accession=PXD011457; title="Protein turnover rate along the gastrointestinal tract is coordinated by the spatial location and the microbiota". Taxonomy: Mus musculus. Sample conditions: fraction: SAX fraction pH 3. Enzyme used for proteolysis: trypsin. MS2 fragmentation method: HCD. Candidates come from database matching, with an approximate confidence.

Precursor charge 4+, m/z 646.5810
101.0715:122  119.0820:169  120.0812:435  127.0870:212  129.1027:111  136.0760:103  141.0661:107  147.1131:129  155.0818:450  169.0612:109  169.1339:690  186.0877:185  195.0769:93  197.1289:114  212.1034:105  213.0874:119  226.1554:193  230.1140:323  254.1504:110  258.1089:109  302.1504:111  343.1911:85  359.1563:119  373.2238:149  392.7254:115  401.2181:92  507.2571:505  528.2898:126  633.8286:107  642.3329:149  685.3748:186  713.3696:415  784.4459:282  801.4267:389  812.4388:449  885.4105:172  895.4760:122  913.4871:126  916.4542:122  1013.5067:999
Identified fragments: y_1 at 147.1131 | y_6 at 801.4267 | y_6++ at 401.2181 | y_7 at 916.4542 | y_8 at 1013.5067 | y_8++ at 507.2571 | y_11++ at 633.8286 | b_2 at 186.0877 | b_5 at 528.2898 | b_6 at 642.3329 | b_7 at 713.3696 | b_8 at 812.4388 | b_9 at 913.4871 | y_1-H2O at 129.1027 | b_2-NH3 at 169.0612 | b_9-H2O at 895.4760 | a_7 at 685.3748 | a_8 at 784.4459 | GP-CO internal at 127.0870 | GP internal at 155.0818 | PV-CO internal at 169.1339 | PV internal at 197.1289 | TQ-H2O internal at 212.1034 | PD internal at 213.0874 | TQ internal at 230.1140 | GPV internal at 254.1504 | QE internal at 258.1089 | FGP internal at 302.1504 | TQE internal at 359.1563 | Q immonium at 101.0715 | F immonium at 120.0812 | Y immonium at 136.0760
Top hit: ANSVRNAVTQEFGPVPDTARYYK (prob. 99%)
Monoisotopic mass: 2582.2877 Da; Matched intensity: 88%; Bond coverage: 11 of 22; Source protein: Aconitate hydratase, mitochondrial (Aco2, Q99KI0); Observed mass: 2582.295 Da